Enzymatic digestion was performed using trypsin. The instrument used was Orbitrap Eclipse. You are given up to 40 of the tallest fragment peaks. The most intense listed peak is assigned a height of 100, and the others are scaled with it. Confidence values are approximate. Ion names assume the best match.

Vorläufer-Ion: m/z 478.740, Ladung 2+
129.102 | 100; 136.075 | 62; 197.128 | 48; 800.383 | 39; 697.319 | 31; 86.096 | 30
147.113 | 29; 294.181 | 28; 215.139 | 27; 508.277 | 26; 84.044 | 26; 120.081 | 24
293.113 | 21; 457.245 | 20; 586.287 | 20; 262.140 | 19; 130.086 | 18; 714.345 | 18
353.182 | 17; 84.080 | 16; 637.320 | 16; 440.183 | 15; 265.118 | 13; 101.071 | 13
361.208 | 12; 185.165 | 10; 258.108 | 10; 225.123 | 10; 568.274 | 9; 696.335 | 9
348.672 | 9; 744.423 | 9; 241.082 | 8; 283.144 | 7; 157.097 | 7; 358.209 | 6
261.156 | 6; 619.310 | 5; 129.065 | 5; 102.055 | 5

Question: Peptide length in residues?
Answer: A total of 7 residues.

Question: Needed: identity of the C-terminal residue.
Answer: Lysine [K].

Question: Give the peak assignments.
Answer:
147.113,y1 +K
294.181,y2 +F
457.245,y3 +Y
586.287,y4 +E
714.345,y5 +Q
129.102,y1-H2O
130.086,y1-NH3
568.274,y4-H2O
696.335,y5-H2O
697.319,y5-NH3
348.672,y5-H2O^2
225.123,b2-H2O
353.182,b3-H2O
102.055,a1
215.139,a2
258.108,int(QE)
265.118,int(EY-CO)
293.113,int(EY)
440.183,int(EYF)
84.044,E-H2O immonium
84.080,K-NH3 immonium
86.096,L/I immonium
101.071,Q immonium
120.081,F immonium
136.075,Y immonium

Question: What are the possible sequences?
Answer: ELQEYFK [99%]

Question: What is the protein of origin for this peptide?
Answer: Light-harvesting complex-like protein ohp2 (KIW84_065149, A0A9D5A721, Pisum sativum), residues 130 to 136.